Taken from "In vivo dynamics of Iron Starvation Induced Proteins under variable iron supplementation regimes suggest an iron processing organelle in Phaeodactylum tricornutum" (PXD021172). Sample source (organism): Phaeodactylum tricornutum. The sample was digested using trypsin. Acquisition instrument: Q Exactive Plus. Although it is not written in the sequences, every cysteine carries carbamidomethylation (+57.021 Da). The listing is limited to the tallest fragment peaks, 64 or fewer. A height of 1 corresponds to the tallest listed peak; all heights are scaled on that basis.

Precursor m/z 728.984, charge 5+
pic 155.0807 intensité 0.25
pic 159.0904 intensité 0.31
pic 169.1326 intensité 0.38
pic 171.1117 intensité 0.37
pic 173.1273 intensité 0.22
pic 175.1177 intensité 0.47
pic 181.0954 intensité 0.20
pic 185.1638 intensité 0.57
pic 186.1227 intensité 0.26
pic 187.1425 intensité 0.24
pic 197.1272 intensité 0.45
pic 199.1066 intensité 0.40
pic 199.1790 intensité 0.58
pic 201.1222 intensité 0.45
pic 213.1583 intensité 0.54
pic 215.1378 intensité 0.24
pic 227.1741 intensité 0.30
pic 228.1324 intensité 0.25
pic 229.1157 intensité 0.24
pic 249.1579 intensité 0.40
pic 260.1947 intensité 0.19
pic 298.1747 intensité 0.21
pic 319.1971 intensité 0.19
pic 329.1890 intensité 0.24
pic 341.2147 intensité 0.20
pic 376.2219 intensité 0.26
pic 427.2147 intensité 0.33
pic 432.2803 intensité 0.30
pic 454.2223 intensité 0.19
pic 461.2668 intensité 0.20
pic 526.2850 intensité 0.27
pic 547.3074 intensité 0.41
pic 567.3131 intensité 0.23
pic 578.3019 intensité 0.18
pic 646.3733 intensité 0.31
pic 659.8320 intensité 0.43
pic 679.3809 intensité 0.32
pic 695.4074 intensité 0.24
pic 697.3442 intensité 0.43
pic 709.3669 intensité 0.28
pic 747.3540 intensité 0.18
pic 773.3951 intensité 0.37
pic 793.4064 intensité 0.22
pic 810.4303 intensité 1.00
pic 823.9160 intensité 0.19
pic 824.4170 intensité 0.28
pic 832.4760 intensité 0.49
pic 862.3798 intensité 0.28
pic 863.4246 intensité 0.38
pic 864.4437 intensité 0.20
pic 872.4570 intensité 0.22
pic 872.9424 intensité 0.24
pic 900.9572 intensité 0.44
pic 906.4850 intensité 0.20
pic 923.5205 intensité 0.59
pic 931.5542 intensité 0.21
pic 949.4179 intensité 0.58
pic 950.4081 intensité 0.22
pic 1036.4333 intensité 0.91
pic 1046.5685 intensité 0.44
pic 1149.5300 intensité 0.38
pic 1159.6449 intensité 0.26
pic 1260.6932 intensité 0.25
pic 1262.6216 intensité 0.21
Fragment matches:
175.1177 → y1 +R
329.1890 → y3 +PG
578.3019 → y10 2+
659.8320 → y11 2+ +Y
709.3669 → y12 2+ +V
773.3951 → y14 2+ +GA
823.9160 → y15 2+ +T
900.9572 → y17 2+ +GP
213.1583 → b2 +VL
376.2219 → b3 +Y
185.1638 → a2
824.4170 → y15 2+ iso1
Candidate peptides: {"VLYIGAAAGTSVSHVSDIVGPTGAVYAVEFSHRPGR": "probable, 90%"}
Modified residues: none | Theoretical neutral mass: 3639.8798 Da | Matched intensity: 20% | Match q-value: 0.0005 | Protein: rRNA 2'-O-methyltransferase fibrillarin (PHATRDRAFT_48920, B7G8V5) | Location: 158-193 | Precursor neutral mass: 3639.884 Da | Residues the ladder does not order: V1-L2, I4-V19, G20-P21, G23-A24, A27-R33, P34-G35